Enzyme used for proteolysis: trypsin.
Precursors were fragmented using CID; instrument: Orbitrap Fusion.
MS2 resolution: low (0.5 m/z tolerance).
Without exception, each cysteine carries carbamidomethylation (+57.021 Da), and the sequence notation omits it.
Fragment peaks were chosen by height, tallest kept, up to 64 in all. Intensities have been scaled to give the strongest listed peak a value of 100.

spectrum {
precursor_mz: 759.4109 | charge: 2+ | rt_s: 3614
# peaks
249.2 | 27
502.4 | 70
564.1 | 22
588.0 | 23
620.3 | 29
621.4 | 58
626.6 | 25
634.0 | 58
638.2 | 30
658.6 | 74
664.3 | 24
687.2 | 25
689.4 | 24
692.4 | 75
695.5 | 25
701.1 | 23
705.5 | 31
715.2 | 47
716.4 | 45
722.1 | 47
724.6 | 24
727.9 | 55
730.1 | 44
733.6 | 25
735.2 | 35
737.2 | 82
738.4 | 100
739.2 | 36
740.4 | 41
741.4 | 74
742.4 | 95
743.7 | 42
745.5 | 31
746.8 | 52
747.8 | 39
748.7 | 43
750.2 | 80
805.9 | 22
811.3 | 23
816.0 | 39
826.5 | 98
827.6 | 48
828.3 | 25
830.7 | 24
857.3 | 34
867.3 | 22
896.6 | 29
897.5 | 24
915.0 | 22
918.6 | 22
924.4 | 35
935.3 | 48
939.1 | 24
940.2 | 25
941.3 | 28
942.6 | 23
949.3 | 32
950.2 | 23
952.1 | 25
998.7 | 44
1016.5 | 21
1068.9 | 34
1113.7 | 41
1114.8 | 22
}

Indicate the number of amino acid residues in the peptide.
The peptide has 14 residues.

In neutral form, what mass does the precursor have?
In daltons, 1516.807, from (m/z − 1.00728) × 2.

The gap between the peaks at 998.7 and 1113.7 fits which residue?
The match is aspartate (D): gap 115.0, residue mass 115.0.

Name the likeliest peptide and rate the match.
YLQDGDPAGVTLLR
Confidence in the match: 99%

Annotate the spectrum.
- 249.2: a2
- 502.4: y4
- 621.4: y12^2
- 658.6: y6
- 664.3: a6
- 692.4: b6
- 750.2: parent-H2O^2
- 826.5: y8
- 827.6: y8+i
- 998.7: y10
- 1016.5: b10
- 1113.7: y11
- 1114.8: y11+i